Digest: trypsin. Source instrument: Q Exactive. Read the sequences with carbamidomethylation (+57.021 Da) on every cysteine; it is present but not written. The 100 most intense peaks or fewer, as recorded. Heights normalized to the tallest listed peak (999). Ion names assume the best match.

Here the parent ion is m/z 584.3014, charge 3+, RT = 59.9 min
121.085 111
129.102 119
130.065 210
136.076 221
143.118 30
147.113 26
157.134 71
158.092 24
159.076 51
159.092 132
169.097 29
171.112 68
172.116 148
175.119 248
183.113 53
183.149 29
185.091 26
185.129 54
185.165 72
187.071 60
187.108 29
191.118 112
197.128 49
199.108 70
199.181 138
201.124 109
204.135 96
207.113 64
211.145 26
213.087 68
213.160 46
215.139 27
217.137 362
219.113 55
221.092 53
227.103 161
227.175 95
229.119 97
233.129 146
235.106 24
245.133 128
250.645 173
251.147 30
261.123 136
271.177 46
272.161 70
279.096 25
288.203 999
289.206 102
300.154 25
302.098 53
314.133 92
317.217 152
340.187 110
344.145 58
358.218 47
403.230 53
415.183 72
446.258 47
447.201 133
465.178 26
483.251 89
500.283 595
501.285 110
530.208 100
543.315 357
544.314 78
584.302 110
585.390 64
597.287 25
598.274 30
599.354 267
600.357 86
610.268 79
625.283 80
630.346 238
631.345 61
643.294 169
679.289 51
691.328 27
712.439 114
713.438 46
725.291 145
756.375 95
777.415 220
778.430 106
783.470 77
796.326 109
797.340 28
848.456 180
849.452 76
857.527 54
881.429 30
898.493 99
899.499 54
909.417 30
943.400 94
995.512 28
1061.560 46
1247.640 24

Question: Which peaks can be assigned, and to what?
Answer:
129.10,y1-H2O
143.12,a2
147.11,y1
171.11,b2
187.11,y2-NH3
204.14,y2
272.16,y5^2
300.15,b3
302.10,int. GED
314.13,int. SPE
317.22,y3
340.19,int. PEI
344.15,int. DLD
415.18,b4
446.26,y4
543.32,y5
544.31,y5 13C
584.30,p^3
625.28,b6-H2O
630.35,y6
631.35,y6 13C
643.29,b6
756.38,b7
777.42,y7
848.46,y8
849.45,y8 13C
995.51,y9

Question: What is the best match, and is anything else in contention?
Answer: IGEDLDLFAFSPEIGK (99%)
Apparently also in the isolation window: MLPYWYDAIVPDLR (3+), giving y1 175.12, b2 245.13, y2 288.20, y3 403.23, y4 500.28, y5 599.35, b5 691.33, y6 712.44, y7 783.47, y9 1061.56, y10 1247.64